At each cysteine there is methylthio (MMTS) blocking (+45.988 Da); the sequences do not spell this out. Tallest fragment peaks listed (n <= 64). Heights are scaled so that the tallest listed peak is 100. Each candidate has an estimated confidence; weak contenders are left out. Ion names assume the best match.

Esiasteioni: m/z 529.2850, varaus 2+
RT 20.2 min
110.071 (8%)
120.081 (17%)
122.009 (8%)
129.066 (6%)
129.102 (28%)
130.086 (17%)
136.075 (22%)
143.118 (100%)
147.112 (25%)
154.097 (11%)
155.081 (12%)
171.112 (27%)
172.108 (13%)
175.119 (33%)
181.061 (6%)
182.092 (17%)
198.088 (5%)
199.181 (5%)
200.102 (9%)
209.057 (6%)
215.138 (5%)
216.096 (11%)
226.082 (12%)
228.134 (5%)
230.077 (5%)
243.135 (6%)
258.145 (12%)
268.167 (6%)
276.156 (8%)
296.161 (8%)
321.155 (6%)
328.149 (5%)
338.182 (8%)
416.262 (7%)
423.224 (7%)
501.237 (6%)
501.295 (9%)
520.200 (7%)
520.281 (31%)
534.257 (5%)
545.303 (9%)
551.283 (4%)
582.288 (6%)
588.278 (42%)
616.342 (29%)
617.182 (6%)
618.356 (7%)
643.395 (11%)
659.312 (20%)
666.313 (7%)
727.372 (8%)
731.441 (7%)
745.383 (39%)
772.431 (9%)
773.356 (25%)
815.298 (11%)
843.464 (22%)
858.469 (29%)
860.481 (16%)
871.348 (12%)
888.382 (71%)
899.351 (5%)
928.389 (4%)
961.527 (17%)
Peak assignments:
a2+ 172.108
y1+ 175.119
b2-H2O+ 182.092
b2+ 200.102
b3-NH3+ 296.161
y3+ 416.262
p-H2O++ 520.281
y4+ 545.303
y6-H2O+ 727.372
y6+ 745.383
y7+ 858.469
Peptide: QALAEELQR
Conf.: 0.95
Modified residues: none
Formula: C44H76N14O16
Theoretical neutral mass: 1056.5564 Da
Precursor error: -0.9 ppm
Cleavages seen: 5 of 8
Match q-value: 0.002

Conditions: Enzyme: trypsin. Fragmentation by HCD; spectra measured on Orbitrap Exploris 480.